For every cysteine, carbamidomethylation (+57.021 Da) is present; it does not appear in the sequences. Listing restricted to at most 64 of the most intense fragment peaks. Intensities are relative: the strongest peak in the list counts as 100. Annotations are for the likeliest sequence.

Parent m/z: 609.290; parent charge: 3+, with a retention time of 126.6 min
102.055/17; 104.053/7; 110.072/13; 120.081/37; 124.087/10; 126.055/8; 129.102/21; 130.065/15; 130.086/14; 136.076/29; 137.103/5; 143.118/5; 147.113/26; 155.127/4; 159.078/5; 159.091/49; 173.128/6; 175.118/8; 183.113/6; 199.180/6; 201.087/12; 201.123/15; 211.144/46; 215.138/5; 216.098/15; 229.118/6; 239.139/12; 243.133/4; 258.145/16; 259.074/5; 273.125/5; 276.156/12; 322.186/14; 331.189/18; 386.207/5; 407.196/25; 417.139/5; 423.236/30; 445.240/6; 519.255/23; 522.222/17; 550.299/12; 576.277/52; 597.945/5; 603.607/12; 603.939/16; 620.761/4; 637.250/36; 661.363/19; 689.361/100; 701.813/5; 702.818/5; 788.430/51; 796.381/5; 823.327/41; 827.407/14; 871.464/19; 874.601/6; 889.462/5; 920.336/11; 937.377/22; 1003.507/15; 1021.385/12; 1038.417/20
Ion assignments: 689.361 -> b6, 576.277 -> b5, 788.430 -> b7, 159.091 -> immonium W, 823.327 -> y6, 637.250 -> y5, 147.113 -> y1, 407.196 -> y3, 519.255 -> b4, 937.377 -> y7, 129.102 -> y1-18, 1038.417 -> y8, 661.363 -> a6, 871.464 -> b8-18, 522.222 -> y4, 102.055 -> immonium E, 603.939 -> parent-17^3 M+1, 258.145 -> y2-18, 216.098 -> int TN, 201.123 -> int VT, 130.086 -> y1-17, 110.072 -> immonium H, 603.607 -> parent-17^3, 1021.385 -> y8-17, 276.156 -> y2, 104.053 -> immonium M, 173.128 -> int VT-28, 445.240 -> b8^2, 183.113 -> int VT-18, 215.138 -> int IE-28, 417.139 -> int WDD, 701.813 -> b12-17^2, 243.133 -> int IE
Shortlist:
1. [Acetyl]-PIEHGIVTNWDDMEK (prob. 99%)
Modified residues: acetylation on the N-terminus
Formula: C80H120N20O27S
Monoisotopic mass: 1824.8352 Da
Matched intensity: 66%
Bonds covered: 11 of 14

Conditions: Sample organism: Homo sapiens. Recorded for this sample: material: formalin-fixed paraffin-embedded tumor tissue; clinical group: diffuse large B-cell lymphoma; mixed: patient tumor and super-SILAC cell line standard; extract: tryptic peptides, strong anion exchange fractionation. MS/MS fragmentation: HCD.